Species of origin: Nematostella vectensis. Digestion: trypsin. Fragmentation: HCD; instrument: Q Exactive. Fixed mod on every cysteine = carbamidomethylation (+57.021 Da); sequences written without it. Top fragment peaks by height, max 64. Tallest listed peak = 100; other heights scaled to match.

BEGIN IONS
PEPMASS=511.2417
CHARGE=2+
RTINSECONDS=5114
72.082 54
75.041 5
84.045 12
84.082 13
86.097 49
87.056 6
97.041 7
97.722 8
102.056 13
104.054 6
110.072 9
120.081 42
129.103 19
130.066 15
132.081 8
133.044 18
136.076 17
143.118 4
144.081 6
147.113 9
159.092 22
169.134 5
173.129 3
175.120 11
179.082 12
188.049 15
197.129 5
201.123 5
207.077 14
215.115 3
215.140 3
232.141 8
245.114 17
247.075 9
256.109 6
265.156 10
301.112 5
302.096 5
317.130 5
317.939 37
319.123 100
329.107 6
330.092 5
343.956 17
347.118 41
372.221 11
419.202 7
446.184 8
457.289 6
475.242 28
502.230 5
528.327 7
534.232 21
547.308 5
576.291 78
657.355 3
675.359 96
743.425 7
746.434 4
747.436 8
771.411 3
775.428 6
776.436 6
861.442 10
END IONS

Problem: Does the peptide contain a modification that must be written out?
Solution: None.

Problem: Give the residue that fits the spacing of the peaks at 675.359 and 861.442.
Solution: Subtraction gives 186.083, which matches the residue mass of tryptophan (W) (186.079).

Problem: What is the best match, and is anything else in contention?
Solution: CWVTGWGR
Confidence: firm, 99%

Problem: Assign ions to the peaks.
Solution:
319.123: a2
675.359: y6
576.291: y5
72.082: immonium V
347.118: b2
475.242: y4
159.092: immonium W
133.044: a1
175.120: y1
861.442: y7
446.184: b3
232.141: y2
329.107: b2-H2O
201.123: internal VT
502.230: precursor-H2O++
657.355: y6-H2O
215.115: y2-NH3
173.129: internal VT-CO

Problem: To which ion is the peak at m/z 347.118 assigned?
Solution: At m/z 347.118: b2, corresponding to the first 2 residues (CW), charge 1+.

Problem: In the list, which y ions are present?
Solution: y1, y2, y4, y5, y6 and y7.

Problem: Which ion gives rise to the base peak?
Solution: For m/z 319.123, the assignment is a2: the first 2 residues (CW), charge 1+, minus CO.

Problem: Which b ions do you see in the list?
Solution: b2 and b3.